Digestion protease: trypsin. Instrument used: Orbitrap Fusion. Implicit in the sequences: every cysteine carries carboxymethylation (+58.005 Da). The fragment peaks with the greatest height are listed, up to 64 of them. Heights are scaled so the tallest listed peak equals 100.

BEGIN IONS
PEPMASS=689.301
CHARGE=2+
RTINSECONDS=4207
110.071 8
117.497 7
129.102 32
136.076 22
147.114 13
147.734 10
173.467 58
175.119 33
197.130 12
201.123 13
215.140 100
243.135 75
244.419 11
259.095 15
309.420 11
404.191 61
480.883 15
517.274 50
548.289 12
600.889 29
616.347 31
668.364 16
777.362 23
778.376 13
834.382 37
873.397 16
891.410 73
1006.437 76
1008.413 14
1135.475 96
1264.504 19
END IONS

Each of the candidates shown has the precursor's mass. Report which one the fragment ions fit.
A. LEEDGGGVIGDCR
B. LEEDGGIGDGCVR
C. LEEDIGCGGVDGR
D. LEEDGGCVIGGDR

Answer: D

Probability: 99%
Annotation: 175.119 -> y1; 215.140 -> a2; 243.135 -> b2; 259.095 -> internal EE; 404.191 -> y4; 517.274 -> y5; 616.347 -> y6; 777.362 -> y7; 834.382 -> y8; 873.397 -> y9-H2O; 891.410 -> y9; 1006.437 -> y10; 1135.475 -> y11; 1264.504 -> y12